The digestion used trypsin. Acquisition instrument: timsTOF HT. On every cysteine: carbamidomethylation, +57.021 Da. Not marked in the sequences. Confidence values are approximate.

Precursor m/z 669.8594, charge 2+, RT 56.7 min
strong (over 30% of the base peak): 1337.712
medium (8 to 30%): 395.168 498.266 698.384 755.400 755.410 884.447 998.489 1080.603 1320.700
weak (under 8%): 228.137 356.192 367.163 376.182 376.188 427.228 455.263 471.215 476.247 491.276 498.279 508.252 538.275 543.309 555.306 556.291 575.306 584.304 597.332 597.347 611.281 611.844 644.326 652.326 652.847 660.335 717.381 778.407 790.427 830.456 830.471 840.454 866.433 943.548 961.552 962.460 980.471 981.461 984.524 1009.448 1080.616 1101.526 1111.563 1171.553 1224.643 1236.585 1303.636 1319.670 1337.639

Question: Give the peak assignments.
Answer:
mz,ion
228.137,b2
356.192,y3
427.228,y4
455.263,b4
471.215,NINE internal
498.266,y5
556.291,y11^2
584.304,b5
597.332,y6
698.384,y7
755.400,y8
866.433,y9-H2O
884.447,y9
980.471,y10-H2O
981.461,y10-NH3
998.489,y10
1111.563,y11

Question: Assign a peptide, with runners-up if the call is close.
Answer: ININEGTVAAISH [very high]